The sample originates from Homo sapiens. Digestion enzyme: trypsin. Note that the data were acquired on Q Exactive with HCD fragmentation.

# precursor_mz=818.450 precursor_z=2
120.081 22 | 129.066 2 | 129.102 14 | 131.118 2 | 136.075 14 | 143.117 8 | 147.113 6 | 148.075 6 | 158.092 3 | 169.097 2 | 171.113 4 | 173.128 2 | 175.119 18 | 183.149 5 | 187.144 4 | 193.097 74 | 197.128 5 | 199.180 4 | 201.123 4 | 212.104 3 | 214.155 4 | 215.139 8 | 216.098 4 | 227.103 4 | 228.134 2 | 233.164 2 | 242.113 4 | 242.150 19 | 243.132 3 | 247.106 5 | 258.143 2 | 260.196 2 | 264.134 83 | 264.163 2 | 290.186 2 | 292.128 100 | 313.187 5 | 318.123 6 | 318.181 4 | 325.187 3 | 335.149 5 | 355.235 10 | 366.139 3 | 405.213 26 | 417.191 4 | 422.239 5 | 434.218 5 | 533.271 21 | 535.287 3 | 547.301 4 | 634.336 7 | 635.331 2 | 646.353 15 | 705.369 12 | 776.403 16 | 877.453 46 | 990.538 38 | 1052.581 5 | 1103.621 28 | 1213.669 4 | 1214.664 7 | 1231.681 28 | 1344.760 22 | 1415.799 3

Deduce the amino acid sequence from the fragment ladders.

The neutral mass calculated from the precursor m/z 818.450 and charge 2+ is 1634.885 Da.

y series (read from the C-terminus; start 19.018, water plus a proton):
y1 175.119: +156.101 = R
y2 335.149: +160.030 = C(+57.02)
y3 434.218: +99.069 = V
y4 547.301: +113.083 = L/I
y5 634.336: +87.035 = S
y6 705.369: +71.033 = A
y7 776.403: +71.034 = A
y8 877.453: +101.050 = T
y9 990.538: +113.085 = L/I
y10 1103.621: +113.083 = L/I
y11 1231.681: +128.060 = Q
y12 1344.760: +113.079 = L/I
y13 1415.799: +71.039 = A
What is left from the last y ion to MH+: 220.09 = Y with the terminal +57.02

In the b series, reading runs from the N-terminus and begins at a proton (1.007):
b2 292.128: +291.121 = perhaps Q + Y (order unknown)
b3 405.213: +113.085 = L/I
b4 533.271: +128.058 = Q
b5 646.353: +113.082 = L/I

[+57.0215]-YAIQLITAASLVC[+57.0215]R is the matched peptide, and its calculated mass is 1634.881 Da. Note that the steps do not separate L from I.

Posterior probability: 0.90
Matched peaks: y1 at 175.119, y2 at 335.149, y3 at 434.218, y4 at 547.301, y5 at 634.336, y6 at 705.369, y7 at 776.403, y8 at 877.453, y9 at 990.538, y10 at 1103.621, y11 at 1231.681, y12 at 1344.760, y13 at 1415.799, b2 at 292.128, b3 at 405.213, b4 at 533.271, b5 at 646.353, y1-NH3 at 158.092, y2-NH3 at 318.123, y3-NH3 at 417.191, y11-H2O at 1213.669, y11-NH3 at 1214.664, a1 at 193.097, a2 at 264.134, SL-CO internal at 173.128, IT-CO internal at 187.144, IT-H2O internal at 197.128, SL internal at 201.123, IQ-CO internal at 214.155, IT internal at 215.139, IQ internal at 242.150, AIQ internal at 313.187, IQL internal at 355.235, imm Y at 136.075